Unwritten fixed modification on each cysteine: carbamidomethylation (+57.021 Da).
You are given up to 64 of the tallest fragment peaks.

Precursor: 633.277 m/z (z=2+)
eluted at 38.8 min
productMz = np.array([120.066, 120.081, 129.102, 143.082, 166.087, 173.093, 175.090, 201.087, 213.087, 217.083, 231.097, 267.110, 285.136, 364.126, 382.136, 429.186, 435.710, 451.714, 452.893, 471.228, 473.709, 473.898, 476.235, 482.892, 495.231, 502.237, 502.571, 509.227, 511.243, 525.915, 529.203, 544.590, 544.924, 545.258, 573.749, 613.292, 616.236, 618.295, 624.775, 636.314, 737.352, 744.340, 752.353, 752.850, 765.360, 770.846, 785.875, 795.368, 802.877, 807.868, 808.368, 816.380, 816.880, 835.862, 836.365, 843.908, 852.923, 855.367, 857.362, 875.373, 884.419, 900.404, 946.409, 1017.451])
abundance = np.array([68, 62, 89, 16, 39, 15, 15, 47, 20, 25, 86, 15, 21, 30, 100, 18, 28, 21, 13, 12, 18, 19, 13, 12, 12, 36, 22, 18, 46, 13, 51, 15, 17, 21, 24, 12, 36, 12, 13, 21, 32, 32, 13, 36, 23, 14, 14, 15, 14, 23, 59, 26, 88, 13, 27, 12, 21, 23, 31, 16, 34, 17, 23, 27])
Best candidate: DEHFSKMAAET (confidence 99%)
Calculated monoisotopic mass: 1264.5394 Da; Matched intensity: 51%; Bond coverage: 9 of 10
Fragment ions: 120.066 is y1+, 120.081 is Imm-F, 143.082 is internal-AA, 173.093 is internal-AE-CO, 201.087 is internal-AE, 217.083 is a2+, 231.097 is y2-H2O+, 267.110 is internal-EH, 285.136 is internal-HF, 364.126 is b3-H2O+, 382.136 is b3+, 429.186 is b7-H2O++, 473.709 is b8++, 502.237 is y9-H2O++, 509.227 is b9++, 511.243 is y9++, 529.203 is b4+, 573.749 is b10++, 616.236 is b5+, 737.352 is y7+, 744.340 is b6+, 857.362 is b7-H2O+, 875.373 is b7+, 884.419 is y8+, 946.409 is b8+, 1017.451 is b9+

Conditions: Digested with Asp-N. Spectra from Orbitrap Exploris 480, fragmentation method HCD.